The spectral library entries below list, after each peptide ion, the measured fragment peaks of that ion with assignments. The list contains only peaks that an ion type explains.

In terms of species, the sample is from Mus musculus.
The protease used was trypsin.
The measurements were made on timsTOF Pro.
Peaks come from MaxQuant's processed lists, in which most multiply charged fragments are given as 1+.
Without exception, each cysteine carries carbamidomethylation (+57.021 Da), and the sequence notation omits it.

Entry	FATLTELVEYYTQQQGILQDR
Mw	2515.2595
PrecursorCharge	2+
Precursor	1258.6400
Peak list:
418.200:4% [y_3]
513.280:1% [y_4-H2O]
516.278:1% [b_5-H2O]
531.287:14% [y_4]
644.370:3% [y_5]
645.325:5% [b_6-H2O]
663.330:4% [b_6]
701.394:6% [y_6]
758.408:2% [b_7-H2O]
776.418:6% [b_7]
829.449:5% [y_7]
857.468:4% [b_8-H2O]
875.486:8% [b_8]
1004.526:8% [b_9]
1068.539:1% [y_9-NH3]
1085.568:3% [y_9]
1167.596:1% [b_10]
1169.586:1% [y_10-NH3]
1186.616:6% [y_10]
1349.674:2% [y_11]
2516.268:100% [prec]
Conf.: 99%